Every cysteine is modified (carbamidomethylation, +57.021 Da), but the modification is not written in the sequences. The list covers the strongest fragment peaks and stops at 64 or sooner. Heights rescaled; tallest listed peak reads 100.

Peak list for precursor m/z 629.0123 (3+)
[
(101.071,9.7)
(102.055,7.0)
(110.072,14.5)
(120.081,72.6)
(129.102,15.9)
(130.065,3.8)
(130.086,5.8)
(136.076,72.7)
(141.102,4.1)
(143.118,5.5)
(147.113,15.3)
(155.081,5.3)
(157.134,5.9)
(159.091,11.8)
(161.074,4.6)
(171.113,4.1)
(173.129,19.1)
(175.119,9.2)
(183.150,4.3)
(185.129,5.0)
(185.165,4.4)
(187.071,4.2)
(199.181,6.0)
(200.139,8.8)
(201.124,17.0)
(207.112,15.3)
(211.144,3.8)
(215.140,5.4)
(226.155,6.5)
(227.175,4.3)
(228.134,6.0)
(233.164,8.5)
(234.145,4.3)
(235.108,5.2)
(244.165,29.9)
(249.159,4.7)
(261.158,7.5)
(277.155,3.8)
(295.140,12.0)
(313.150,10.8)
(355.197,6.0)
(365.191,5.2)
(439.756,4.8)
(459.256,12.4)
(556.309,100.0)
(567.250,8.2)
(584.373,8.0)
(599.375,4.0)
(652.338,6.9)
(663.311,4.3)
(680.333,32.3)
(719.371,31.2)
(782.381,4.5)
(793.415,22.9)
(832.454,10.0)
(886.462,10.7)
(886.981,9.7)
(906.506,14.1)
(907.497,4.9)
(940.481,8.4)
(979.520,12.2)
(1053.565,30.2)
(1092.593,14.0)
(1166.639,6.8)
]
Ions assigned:
immonium Q: 101.071
immonium H: 110.072
immonium F: 120.081
y1-H2O: 129.102
y1-NH3: 130.086
immonium Y: 136.076
y1: 147.113
a2: 173.129
internal LL-CO: 199.181
internal LN-CO: 200.139
b2: 201.124
y2-H2O: 226.155
internal LL: 227.175
internal LN: 228.134
internal LF-CO: 233.164
y2: 244.165
internal LY-CO: 249.159
internal LF: 261.158
internal LY: 277.155
internal PSQ-H2O: 295.140
internal PSQ: 313.150
y3-NH3: 355.197
internal LNH: 365.191
y4: 459.256
y5: 556.309
a6: 652.338
b6-NH3: 663.311
b6: 680.333
y6: 719.371
b7: 793.415
y7: 832.454
y15²⁺: 886.462
b8: 906.506
y8: 979.520
b9: 1053.565
y9: 1092.593
b10: 1166.639
ID: ISDLNHLLFLYPSQPK (confidence 0.99)
Modifications: none; Elemental formula: C89H137N21O24; Monoisotopic mass: 1884.0145 Da; Explained intensity: 80%; Bonds covered: 11 of 15; Organism: Danio rerio; Observed mass: 1884.015 Da; Order not fixed by the main ion series: D3-H6, S13-Q14

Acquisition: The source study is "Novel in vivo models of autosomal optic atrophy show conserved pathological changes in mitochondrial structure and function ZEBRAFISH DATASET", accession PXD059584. In terms of species, the sample is from Danio rerio. Sample conditions: material: larval heads. Protein cleavage by trypsin. Run on Q Exactive. Peaks come from MaxQuant's processed lists, in which most multiply charged fragments are given as 1+.